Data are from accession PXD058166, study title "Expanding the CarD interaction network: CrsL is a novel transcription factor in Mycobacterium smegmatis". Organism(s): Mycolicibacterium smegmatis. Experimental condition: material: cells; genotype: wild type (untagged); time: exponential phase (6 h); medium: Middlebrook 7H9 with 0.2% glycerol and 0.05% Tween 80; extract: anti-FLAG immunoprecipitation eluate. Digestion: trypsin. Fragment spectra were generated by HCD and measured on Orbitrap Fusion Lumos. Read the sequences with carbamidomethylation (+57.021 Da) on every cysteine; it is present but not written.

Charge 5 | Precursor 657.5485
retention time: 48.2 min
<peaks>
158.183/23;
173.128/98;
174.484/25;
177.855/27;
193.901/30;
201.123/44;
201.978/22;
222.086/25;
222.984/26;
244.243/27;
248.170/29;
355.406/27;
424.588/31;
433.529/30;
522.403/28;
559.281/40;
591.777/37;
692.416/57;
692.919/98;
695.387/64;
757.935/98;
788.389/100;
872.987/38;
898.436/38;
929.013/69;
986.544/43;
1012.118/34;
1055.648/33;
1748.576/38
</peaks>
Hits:
  SIVHPSYNSNTLNNDIMLIKLKSAASLN[Ammonia-loss]SR	0.35
Peaks accounted for: 173.128 (a_2); 201.123 (b_2); 559.281 (y_5); 591.777 (b_11-H2O++); 692.416 (y_13++); 695.387 (y_19+++); 757.935 (y_14++); 788.389 (y_8); 898.436 (b_8); 929.013 (y_17++)